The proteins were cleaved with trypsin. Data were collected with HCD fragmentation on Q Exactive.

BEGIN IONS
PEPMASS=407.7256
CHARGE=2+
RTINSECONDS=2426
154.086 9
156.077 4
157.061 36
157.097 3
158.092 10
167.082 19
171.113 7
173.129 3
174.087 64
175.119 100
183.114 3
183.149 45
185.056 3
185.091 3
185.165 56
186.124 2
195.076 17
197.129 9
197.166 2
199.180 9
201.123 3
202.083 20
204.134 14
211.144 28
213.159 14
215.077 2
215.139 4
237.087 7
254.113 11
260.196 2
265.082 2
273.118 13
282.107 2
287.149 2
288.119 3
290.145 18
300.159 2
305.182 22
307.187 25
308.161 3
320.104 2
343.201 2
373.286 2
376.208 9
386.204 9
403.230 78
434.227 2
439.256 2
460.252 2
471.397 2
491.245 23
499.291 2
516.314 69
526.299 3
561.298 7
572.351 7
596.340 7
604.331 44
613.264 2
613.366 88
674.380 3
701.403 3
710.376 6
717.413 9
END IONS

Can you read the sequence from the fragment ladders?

Precursor neutral mass is 813.437 Da (m/z 407.7256, charge state 2+).

The y series goes from the C-terminus, and its starting value is water plus a proton (19.018):
y1 175.119: +156.101 = R
y2 290.145: +115.026 = D
y3 403.230: +113.085 = L/I
y4 516.314: +113.084 = L/I
y5 613.366: +97.052 = P
What is left from the last y ion to MH+: 201.08 = a gap consistent with N + S

So far the sequence reads [gap 201.08]PLLDR, with masses in place of the unread parts. I and L are not distinguished.

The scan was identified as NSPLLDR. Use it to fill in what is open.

The gap of 201.08 is NS, calculated 201.075.
Its calculated mass is 813.434 Da, and the precursor gives 813.437.

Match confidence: high
Peak annotations: int. SP-28 = 157.097, y1-17 = 158.092, int. SP-18 = 167.082, a2 = 174.087, y1 = 175.119, int. PL-28 = 183.149, b2-17 = 185.056, int. SP = 185.091, b2 = 202.083, int. PL = 211.144, y2-17 = 273.118, b3-17 = 282.107, y2 = 290.145, y5^2 = 307.187, y3-17 = 386.204, y3 = 403.230, int. PLLD = 439.256, y4-17 = 499.291, y4 = 516.314, y5-17 = 596.340, y5 = 613.366